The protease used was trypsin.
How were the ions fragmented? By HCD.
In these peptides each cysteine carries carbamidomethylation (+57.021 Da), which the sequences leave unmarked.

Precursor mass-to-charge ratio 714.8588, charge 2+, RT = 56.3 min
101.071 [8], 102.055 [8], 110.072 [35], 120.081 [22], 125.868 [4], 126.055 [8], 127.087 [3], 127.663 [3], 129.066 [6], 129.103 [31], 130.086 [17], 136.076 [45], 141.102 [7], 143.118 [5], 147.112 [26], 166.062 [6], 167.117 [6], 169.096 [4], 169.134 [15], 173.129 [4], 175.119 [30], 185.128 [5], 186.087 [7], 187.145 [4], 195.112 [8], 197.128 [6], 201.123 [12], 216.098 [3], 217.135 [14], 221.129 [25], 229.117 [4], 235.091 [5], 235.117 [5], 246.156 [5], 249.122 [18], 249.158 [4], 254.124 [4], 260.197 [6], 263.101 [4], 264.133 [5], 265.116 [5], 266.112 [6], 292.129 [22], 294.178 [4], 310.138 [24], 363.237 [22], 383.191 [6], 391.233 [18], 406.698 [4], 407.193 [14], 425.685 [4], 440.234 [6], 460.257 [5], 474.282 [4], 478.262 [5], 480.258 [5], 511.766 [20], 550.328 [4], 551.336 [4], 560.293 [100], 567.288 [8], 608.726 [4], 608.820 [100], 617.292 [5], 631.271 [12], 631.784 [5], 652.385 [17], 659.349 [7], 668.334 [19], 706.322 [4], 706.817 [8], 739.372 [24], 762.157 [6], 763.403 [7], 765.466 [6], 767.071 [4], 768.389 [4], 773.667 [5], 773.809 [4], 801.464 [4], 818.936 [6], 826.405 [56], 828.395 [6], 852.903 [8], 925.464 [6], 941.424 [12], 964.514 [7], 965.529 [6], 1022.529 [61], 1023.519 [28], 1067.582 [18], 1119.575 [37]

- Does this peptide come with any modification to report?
  Affirmative: cyclisation to pyroglutamate on the N-terminus.

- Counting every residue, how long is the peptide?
  14 residues.

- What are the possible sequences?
  (pyro)-QTPPPVSATSGTFR
Reliability: 0.99

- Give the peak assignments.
  imm Q (101.071), imm F (120.081), internal PP-CO (167.117), internal PV-CO (169.134), y1 (175.119), internal PP (195.112), internal PV (197.128), internal TF-CO (221.129), internal TF (249.122), b3-H2O (292.129), b3 (310.138), internal PPPV (391.233), b4 (407.193), internal PPPVS (478.262), y4 (480.258), y10++ (511.766), y11++ (560.293), y5 (567.288), y12++ (608.820), y13++ (659.349), y6 (668.334), y7 (739.372), y8 (826.405), y9 (925.464), y10 (1022.529), y11 (1119.575)